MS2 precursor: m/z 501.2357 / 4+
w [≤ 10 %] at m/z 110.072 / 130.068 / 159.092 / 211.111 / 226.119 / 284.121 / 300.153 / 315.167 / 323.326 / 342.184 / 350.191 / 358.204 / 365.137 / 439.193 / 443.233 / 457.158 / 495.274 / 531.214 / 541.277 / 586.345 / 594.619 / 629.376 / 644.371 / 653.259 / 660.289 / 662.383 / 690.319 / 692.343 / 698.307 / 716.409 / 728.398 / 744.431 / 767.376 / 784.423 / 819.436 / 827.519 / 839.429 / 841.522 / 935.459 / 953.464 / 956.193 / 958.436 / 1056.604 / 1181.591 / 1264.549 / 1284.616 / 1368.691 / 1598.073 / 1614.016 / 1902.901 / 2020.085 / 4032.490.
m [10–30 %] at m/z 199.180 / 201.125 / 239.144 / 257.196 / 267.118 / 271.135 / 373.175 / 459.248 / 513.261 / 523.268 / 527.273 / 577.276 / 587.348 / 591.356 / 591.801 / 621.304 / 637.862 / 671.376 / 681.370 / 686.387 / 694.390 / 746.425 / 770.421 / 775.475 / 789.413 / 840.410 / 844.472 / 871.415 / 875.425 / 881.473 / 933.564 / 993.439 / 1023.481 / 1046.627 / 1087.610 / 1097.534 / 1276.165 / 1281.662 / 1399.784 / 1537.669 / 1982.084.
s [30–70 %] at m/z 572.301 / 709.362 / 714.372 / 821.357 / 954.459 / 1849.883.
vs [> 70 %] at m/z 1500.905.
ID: GRLNMHMNVQNGKWDSD, probability 90%
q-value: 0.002; Protein: Amyloid-beta precursor protein (APP, P05067); Location: 39-55; Species: Homo sapiens; Observed mass: 2000.914 Da; Order taken from the database: G1-M5, N11-D15, S16-D17
Ions assigned: imm H 110.072 | imm W 159.092 | b9(2+) 527.273 | b5 572.301 | b15(3+) 594.619 | a6 681.370 | b6-NH3 692.343 | b6 709.362 | y7 821.357 | b7 840.410 | b8 954.459 | b10 1181.591

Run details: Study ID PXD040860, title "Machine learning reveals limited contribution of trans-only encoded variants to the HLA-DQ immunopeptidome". Taxon: Homo sapiens. Experimental condition: run type: fraction series; strain: IHW09013; material: HLA-homozygous B lymphoblastoid cells; medium: RPMI with 15% fetal bovine serum and sodium pyruvate; extract: HLA-DQ-bound peptides (SPVL3 antibody affinity eluate); fraction: RP-HPLC fraction 19. Digestion: none; peptides measured without protease treatment. For these measurements the instrument was TripleTOF 5600.